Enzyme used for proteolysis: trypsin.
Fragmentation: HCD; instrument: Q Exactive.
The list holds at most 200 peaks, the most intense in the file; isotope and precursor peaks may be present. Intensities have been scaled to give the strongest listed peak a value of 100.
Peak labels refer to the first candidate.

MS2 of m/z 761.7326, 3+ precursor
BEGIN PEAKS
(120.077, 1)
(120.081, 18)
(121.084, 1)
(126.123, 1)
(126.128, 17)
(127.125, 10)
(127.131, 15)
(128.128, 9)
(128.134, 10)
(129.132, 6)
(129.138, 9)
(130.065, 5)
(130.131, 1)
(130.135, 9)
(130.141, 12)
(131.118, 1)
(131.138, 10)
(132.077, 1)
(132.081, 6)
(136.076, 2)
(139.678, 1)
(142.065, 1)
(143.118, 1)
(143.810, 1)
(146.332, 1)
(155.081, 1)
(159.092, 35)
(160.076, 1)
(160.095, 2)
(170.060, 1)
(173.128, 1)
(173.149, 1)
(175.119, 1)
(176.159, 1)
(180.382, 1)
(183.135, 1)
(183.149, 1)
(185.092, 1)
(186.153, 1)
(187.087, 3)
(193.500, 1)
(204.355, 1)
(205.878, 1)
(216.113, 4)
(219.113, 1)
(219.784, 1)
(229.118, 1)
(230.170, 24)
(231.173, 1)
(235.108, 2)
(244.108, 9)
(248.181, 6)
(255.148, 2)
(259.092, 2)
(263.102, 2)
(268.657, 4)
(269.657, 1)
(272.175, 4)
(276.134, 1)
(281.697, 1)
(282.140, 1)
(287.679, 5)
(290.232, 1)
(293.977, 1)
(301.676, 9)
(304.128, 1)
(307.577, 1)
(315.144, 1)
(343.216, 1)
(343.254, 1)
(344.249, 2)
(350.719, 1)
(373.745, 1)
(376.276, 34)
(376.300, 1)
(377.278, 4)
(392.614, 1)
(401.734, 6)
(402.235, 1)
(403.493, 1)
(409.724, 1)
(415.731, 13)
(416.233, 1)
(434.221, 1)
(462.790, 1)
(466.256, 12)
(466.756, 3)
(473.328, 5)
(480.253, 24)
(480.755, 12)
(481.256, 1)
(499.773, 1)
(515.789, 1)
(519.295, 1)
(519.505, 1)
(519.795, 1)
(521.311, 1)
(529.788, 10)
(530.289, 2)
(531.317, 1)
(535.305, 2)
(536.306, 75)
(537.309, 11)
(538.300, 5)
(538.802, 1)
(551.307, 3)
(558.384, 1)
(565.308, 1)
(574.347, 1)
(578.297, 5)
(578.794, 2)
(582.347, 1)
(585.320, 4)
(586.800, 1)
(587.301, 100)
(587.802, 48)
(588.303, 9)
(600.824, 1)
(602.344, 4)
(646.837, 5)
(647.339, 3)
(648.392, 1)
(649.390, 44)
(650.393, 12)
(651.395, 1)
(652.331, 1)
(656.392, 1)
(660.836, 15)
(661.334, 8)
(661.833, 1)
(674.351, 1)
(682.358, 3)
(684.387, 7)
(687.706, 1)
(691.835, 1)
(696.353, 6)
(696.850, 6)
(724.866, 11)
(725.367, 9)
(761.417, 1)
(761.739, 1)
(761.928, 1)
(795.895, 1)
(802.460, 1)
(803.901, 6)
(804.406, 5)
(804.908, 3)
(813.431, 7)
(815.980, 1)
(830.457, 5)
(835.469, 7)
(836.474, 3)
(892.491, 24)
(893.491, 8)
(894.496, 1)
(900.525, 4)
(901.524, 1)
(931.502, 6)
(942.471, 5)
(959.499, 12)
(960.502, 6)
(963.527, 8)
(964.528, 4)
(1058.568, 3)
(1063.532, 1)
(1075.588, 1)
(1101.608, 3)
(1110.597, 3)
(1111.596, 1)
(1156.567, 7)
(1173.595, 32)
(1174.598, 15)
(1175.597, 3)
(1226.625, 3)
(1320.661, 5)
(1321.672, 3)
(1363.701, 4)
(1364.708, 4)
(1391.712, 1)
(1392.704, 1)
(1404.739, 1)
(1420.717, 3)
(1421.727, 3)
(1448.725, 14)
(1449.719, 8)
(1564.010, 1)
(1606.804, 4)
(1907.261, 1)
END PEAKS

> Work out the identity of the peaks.
imm F at 120.081 | imm F 13C at 121.084 | reporter at 126.123 | reporter at 126.128 | reporter at 127.125 | reporter at 127.131 | reporter at 128.128 | reporter at 128.134 | reporter at 129.132 | reporter at 129.138 | reporter at 130.131 | reporter at 130.135 | reporter at 130.141 | reporter at 131.138 | imm W at 159.092 | imm W 13C at 160.095 | internal-GW-28 at 216.113 | internal-FA at 219.113 | internal-EV at 229.118 | tag ion at 230.170 | tag ion 13C at 231.173 | internal-DF-28 at 235.108 | internal-GW at 244.108 | internal-EE at 259.092 | internal-DF at 263.102 | y2^2 at 268.657 | internal-FAG at 276.134 | b3^2 at 301.676 | internal-AGW at 315.144 | y1 at 376.276 | y1 13C at 377.278 | y4-17^2 at 409.724 | b5^2 at 415.731 | b5^2 13C at 416.233 | b6^2 at 480.253 | b6^2 13C at 480.755 | b6^2 13C2 at 481.256 | b7^2 at 529.788 | b7^2 13C at 530.289 | y2 at 536.306 | y2 13C at 537.309 | a3 at 574.347 | b8-18^2 at 578.297 | b8-18^2 13C at 578.794 | b3-17 at 585.320 | b8^2 at 587.301 | b8^2 13C at 587.802 | b8^2 13C2 at 588.303 | b3 at 602.344 | y3 at 649.390 | y3 13C at 650.393 | y3 13C2 at 651.395 | b9^2 at 660.836 | b9^2 13C at 661.334 | b9^2 13C2 at 661.833 | b4-17 at 684.387 | b10^2 at 696.353 | b10^2 13C at 696.850 | b11^2 at 724.866 | b11^2 13C at 725.367 | a5 at 802.460 | b5-17 at 813.431 | b5 at 830.457 | y4 at 835.469 | y4 13C at 836.474 | y5 at 892.491 | y5 13C at 893.491 | y5 13C2 at 894.496 | a6 at 931.502 | b6-17 at 942.471 | b6 at 959.499 | b6 13C at 960.502 | y6 at 963.527 | y6 13C at 964.528 | b7 at 1058.568 | y7 at 1110.597 | y7 13C at 1111.596 | b8-17 at 1156.567 | b8 at 1173.595 | b8 13C at 1174.598 | b8 13C2 at 1175.597 | b9 at 1320.661 | b9 13C at 1321.672 | a10 at 1363.701 | a10 13C at 1364.708 | b10 at 1391.712 | b10 13C at 1392.704 | b11 at 1448.725 | b11 13C at 1449.719

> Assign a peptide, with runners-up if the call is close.
1. (tmt)-RSEVEEVDFAGWLC(cam)K(tmt) 99%

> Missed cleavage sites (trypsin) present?
Uncut after R1; total 1.